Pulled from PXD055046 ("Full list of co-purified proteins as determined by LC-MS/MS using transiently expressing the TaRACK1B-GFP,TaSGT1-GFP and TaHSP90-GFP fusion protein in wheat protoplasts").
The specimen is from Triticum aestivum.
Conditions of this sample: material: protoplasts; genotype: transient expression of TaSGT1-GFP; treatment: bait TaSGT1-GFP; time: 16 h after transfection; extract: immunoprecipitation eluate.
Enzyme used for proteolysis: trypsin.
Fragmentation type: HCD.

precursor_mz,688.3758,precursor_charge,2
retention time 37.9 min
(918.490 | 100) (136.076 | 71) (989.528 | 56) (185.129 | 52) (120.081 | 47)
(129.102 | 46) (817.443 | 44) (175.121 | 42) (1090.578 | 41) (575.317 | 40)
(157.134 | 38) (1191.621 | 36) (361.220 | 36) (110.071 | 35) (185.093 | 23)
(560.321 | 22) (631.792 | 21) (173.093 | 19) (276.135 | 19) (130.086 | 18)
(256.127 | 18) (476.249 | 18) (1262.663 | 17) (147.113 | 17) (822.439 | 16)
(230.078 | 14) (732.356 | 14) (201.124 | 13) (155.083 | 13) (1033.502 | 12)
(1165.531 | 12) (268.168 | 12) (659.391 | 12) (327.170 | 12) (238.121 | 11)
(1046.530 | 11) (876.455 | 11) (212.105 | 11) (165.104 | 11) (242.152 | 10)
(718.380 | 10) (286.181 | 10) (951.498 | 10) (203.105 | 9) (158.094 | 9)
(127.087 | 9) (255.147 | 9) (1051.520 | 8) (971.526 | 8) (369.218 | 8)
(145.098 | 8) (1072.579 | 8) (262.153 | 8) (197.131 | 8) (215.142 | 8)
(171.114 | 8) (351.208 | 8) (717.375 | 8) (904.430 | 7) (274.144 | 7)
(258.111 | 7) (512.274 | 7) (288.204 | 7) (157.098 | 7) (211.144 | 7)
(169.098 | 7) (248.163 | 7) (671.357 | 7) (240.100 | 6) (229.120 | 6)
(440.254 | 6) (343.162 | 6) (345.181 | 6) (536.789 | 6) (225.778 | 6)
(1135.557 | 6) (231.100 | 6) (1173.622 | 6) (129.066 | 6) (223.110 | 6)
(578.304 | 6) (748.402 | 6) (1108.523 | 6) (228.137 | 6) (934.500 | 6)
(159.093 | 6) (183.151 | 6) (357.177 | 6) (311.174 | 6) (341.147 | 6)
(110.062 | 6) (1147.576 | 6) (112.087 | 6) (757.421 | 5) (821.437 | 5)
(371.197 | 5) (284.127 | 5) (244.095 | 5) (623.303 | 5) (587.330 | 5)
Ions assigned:
- 175.121: y1
- 262.153: y2
- 361.220: y3
- 476.249: y4
- 575.317: y5
- 817.443: y7
- 918.490: y8
- 989.528: y9
- 1090.578: y10
- 1191.621: y11
- 1262.663: y12
- 185.129: b2
- 286.181: b3
- 158.094: y1-NH3
- 971.526: y9-H2O
- 536.789: y10-H2O++
- 1173.622: y11-H2O
- 268.168: b3-H2O
- 369.218: b4-H2O
- 440.254: b5-H2O
- 157.134: a2
- 145.098: int(AT-CO)
- 155.083: int(AT-H2O)
- 173.093: int(AT)
- 185.093: int(TT-H2O)
- 203.105: int(TT)
- 231.100: int(TE)
- 345.181: int(ATTA)
- 112.087: immonium R-NH3
Best candidate: IATTATEIVDVSR
Conf.: 99%
Next best: none in contention
Elemental formula: C58H102N16O22 | Calculated mass: 1374.7355 Da | Share of listed intensity explained: 46% | Bond coverage: 11 of 12 | Residues whose order the peaks leave open: E7-I8